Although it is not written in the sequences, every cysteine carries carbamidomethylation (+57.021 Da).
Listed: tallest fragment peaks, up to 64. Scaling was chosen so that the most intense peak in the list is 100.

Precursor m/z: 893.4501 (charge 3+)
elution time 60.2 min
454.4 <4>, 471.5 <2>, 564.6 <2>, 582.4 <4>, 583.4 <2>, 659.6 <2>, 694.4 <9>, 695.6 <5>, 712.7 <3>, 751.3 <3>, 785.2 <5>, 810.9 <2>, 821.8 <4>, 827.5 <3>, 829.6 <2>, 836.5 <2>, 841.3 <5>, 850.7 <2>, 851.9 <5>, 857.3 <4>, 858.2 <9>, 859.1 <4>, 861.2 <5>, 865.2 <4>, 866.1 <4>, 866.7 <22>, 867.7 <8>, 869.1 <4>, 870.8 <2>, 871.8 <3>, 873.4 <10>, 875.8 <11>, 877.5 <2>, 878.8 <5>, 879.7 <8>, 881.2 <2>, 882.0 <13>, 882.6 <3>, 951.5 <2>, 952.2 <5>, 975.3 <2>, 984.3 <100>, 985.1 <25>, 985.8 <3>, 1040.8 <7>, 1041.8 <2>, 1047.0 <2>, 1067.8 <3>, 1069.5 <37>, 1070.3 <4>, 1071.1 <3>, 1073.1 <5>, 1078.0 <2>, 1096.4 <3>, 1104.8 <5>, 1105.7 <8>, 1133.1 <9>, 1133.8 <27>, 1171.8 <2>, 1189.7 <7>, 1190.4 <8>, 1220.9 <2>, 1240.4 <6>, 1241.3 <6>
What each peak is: {"b8-H2O+ or y19+++": 694.4, "y7-NH3+": 751.3, "y18++": 984.3, "y20++": 1069.5, "y21++": 1104.8, "y22++": 1133.1}
Putative peptide: QATLGAGLPISTPCTTVNKVCASGM(ox)K - 90%
Mods: oxidation on M25; Molecular formula: C111H192N32O38S3; Calculated monoisotopic mass: 2677.3237 Da; Error: +1.8 ppm; Matched intensity: 34%; Cleavages seen: 4 of 25; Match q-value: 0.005; Observed mass: 2677.328 Da; Residues the ladder does not order: Q1-L4, G7-L8, P9-K26

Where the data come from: Species of origin: Mus musculus. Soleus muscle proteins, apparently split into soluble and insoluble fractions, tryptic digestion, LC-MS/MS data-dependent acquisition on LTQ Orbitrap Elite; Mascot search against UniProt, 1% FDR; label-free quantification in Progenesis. The peptides come from proteins digested with trypsin. Measured on LTQ Orbitrap Elite (CID). MS2 resolution: low (0.5 m/z tolerance).